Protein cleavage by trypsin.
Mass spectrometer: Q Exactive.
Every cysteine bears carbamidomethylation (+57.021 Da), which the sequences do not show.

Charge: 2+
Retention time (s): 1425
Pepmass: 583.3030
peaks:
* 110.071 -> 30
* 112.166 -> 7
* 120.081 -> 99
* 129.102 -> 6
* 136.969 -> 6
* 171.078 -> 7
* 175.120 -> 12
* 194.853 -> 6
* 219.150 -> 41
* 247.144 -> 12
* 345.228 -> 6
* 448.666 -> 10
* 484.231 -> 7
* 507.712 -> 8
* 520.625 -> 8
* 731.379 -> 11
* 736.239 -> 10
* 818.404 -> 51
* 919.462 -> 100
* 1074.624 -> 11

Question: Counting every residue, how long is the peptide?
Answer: Peptide length = 11 residues.

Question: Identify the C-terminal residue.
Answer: R (arginine).

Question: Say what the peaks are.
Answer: y1 +R (175.12), y3 +AV (345.23), y7 (731.38), y8 +S (818.40), y9 +T (919.46), b2 +VF (247.14), a2 (219.15), imm(F) (120.08)

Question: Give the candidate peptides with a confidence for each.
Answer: VFTSGNSQAVR [99%]

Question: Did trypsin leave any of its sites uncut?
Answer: None.

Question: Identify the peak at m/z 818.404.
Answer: The annotation at m/z 818.404 is y8, which stands for the last 8 residues (SGNSQAVR), charge 1+.